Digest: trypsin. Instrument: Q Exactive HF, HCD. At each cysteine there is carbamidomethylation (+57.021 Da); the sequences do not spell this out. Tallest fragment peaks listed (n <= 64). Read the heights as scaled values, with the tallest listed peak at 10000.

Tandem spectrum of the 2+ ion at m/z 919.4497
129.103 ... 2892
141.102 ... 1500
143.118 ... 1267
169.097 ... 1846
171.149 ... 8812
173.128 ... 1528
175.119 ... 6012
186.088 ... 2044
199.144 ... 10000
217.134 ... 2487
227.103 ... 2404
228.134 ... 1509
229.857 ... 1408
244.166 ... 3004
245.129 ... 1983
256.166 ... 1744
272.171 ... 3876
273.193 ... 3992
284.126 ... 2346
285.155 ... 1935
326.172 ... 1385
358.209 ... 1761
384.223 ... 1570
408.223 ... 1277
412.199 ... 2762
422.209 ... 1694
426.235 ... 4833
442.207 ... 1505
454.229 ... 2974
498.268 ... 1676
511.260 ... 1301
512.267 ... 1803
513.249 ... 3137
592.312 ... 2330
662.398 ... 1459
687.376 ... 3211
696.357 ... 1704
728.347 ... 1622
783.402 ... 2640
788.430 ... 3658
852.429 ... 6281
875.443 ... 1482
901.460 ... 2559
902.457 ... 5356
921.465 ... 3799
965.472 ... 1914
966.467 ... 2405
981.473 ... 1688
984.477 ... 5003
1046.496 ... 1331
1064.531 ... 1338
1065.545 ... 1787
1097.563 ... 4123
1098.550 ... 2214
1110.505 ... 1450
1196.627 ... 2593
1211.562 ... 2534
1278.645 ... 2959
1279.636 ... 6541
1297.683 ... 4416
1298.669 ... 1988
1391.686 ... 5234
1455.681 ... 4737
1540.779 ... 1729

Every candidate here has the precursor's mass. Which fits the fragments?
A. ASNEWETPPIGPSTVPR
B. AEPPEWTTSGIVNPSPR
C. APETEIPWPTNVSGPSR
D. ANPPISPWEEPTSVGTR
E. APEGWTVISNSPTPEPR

Answer: E
Looking at matched b and y ions, we get 3 for A, 3 for B, 3 for C, 2 for D and 10 for E.

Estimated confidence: 90%
Ions assigned: y1 = 175.119, y2 = 272.171, y4 = 498.268, y7 = 783.402, y9 = 984.477, y10 = 1097.563, y11 = 1196.627, y12 = 1297.683, y14 = 1540.779, b2 = 169.097, y9-H2O = 966.467, a2 = 141.102, int PEG = 284.126